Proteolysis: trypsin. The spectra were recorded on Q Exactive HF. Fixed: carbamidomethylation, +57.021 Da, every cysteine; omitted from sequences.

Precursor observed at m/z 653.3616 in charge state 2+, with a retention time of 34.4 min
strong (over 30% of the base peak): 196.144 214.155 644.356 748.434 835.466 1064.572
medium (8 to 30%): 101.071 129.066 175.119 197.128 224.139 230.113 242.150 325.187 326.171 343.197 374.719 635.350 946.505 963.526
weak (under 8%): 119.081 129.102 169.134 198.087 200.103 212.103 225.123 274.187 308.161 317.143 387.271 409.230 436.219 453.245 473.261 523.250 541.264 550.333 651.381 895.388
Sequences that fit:
* QITQSPTYIVR - very strong
Molecular formula: C58H96N16O18; Calculated monoisotopic mass: 1304.7089 Da; Precursor mass error: -0.2 ppm; Explained intensity: 83%; Cleavages seen: 9 of 10; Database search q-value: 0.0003; Order not shown by the fragments: Q1-I2
Explained peaks: 1064.572 [y9]; 748.434 [y6]; 214.155 [a2]; 644.356 [parent-H2O^2+]; 835.466 [y7]; 963.526 [y8]; 224.139 [b2-H2O]; 242.150 [b2]; 230.113 [int TQ]; 175.119 [y1]; 326.171 [b3-NH3]; 325.187 [b3-H2O]; 101.071 [a1]; 946.505 [y8-NH3]; 343.197 [b3]; 374.719 [y6^2+]; 274.187 [y2]; 387.271 [y3]; 212.103 [int TQ-H2O]; 541.264 [b5-NH3]; 317.143 [int TQS]; 409.230 [y7-H2O^2+]; 453.245 [b4-H2O]; 473.261 [y8-H2O^2+]; 225.123 [b2-NH3]; 651.381 [y5]; 550.333 [y4]